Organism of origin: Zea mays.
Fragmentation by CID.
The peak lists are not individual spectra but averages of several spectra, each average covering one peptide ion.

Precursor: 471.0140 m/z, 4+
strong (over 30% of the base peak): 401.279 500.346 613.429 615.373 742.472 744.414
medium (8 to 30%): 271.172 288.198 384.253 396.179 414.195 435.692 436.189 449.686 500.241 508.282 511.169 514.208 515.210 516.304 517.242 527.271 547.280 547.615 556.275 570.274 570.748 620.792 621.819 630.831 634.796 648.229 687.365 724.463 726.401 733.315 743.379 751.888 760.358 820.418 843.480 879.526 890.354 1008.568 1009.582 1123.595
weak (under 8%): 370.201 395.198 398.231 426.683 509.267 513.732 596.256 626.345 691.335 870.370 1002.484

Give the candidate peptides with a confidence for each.
LKHELHDEHELVLLR 99%

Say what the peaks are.
271.172  y2-NH3
288.198  y2
384.253  y3-NH3
395.198  internal-KHE
401.279  y3
500.346  y4
508.282  b4
511.169  internal-DEHE
517.242  internal-HELH
547.280  y13³⁺
547.615  y13³⁺+i
570.274  b9²⁺
613.429  y5
621.819  y10-H2O²⁺
630.831  y10²⁺
634.796  b10²⁺
687.365  y11²⁺
691.335  b11²⁺
724.463  y6-H2O
742.472  y6
743.379  y12-NH3²⁺
751.888  y12²⁺
820.418  y13²⁺
879.526  y7
1002.484  b8
1008.568  y8
1123.595  y9

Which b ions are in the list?
b4, b8, b9, b10 and b11.

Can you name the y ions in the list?
y2, y3, y4, y5, y6, y7, y8, y9, y10, y11, y12 and y13.

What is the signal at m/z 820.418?
The peak at m/z 820.418 is assigned to y13²⁺, which represents the last 13 residues (HELHDEHELVLLR), charge 2+.